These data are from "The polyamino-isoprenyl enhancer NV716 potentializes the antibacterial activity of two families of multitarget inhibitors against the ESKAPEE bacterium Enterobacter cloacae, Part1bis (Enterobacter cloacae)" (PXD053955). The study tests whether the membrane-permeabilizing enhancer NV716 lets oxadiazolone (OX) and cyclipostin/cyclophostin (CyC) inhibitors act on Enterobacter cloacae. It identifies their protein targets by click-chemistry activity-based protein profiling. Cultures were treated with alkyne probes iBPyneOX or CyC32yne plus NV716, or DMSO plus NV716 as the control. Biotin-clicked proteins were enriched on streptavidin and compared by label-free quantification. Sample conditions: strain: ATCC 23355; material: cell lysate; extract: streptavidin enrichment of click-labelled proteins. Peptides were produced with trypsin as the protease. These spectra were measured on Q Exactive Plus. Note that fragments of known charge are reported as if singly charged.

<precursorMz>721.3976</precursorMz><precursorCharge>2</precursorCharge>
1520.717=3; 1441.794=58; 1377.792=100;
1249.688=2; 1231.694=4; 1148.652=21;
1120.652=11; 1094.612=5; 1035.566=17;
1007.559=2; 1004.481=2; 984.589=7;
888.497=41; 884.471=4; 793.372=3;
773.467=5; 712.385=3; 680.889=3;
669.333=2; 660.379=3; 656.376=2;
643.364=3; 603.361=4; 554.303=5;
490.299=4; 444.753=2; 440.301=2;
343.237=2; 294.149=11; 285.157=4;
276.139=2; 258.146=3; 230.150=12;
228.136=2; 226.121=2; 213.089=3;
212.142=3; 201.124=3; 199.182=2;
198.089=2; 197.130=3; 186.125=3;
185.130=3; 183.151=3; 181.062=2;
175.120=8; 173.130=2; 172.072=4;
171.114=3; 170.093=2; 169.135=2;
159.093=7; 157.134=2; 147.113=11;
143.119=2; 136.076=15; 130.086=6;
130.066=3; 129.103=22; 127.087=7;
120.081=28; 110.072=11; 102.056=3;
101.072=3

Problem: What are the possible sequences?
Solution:
1. RVALYGIDFLM(ox)K, almost certain, 99%

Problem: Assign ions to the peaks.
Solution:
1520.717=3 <unassigned>; 1441.794=58 <precursor+>; 1377.792=100 <unassigned>;
1249.688=2 <unassigned>; 1231.694=4 <b11-CH4SO+>; 1148.652=21 <b10+>;
1120.652=11 <a10+>; 1094.612=5 <unassigned>; 1035.566=17 <b9+>;
1007.559=2 <unassigned>; 1004.481=2 <unassigned>; 984.589=7 <unassigned>;
888.497=41 <b8+>; 884.471=4 <unassigned>; 793.372=3 <unassigned>;
773.467=5 <b7+>; 712.385=3 <unassigned>; 680.889=3 <unassigned>;
669.333=2 <y5+>; 660.379=3 <b6+>; 656.376=2 <unassigned>;
643.364=3 <b6-NH3+>; 603.361=4 <b5+>; 554.303=5 <y4+>;
490.299=4 <unassigned>; 444.753=2 <b8++>; 440.301=2 <b4+>;
343.237=2 <y3-CH4SO+>; 294.149=11 <y2+>; 285.157=4 <unassigned>;
276.139=2 <y2-H2O+>; 258.146=3 <unassigned>; 230.150=12 <y2-CH4SO+>;
228.136=2 <unassigned>; 226.121=2 <unassigned>; 213.089=3 <unassigned>;
212.142=3 <unassigned>; 201.124=3 <unassigned>; 199.182=2 <unassigned>;
198.089=2 <unassigned>; 197.130=3 <unassigned>; 186.125=3 <unassigned>;
185.130=3 <unassigned>; 183.151=3 <unassigned>; 181.062=2 <unassigned>;
175.120=8 <unassigned>; 173.130=2 <unassigned>; 172.072=4 <unassigned>;
171.114=3 <unassigned>; 170.093=2 <unassigned>; 169.135=2 <unassigned>;
159.093=7 <unassigned>; 157.134=2 <unassigned>; 147.113=11 <y1+>;
143.119=2 <unassigned>; 136.076=15 <imm Y>; 130.086=6 <y1-NH3+>;
130.066=3 <unassigned>; 129.103=22 <y1-H2O+>; 127.087=7 <unassigned>;
120.081=28 <imm F>; 110.072=11 <unassigned>; 102.056=3 <unassigned>;
101.072=3 <unassigned>

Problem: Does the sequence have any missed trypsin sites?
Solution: Yes, 1; the enzyme did not cut after R1.